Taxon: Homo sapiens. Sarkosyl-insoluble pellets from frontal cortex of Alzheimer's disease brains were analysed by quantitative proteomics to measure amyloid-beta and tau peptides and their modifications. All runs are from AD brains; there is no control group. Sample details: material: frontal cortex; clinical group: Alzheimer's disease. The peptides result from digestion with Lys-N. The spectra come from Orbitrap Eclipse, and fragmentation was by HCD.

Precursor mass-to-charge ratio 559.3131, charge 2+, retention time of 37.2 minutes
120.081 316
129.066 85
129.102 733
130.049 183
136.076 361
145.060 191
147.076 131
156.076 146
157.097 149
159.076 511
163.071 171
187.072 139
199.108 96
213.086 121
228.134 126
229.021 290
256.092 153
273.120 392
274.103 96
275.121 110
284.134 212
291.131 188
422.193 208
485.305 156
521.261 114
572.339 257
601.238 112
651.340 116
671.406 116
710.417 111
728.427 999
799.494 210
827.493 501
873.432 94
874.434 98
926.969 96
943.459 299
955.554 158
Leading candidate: KLTAASVGVQGS - confident, 99%
Share of listed intensity explained: 39%; Bond coverage: 6 of 11; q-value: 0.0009; From protein: Superoxide dismutase [Mn], mitochondrial (SOD2, P04179); Residues: 134-145; Peptide ends: one end was not made by the enzyme
Peak identities: y_2 +GS 163.071; y_3 +Q 291.131; b_5 485.305; b_6 +S 572.339; b_7 +V 671.406; b_8 +G 728.427; b_9 +V 827.493; b_10 +Q 955.554; y_2-H2O 145.060; y_3-H2O 273.120; y_3-NH3 274.103; b_8-H2O 710.417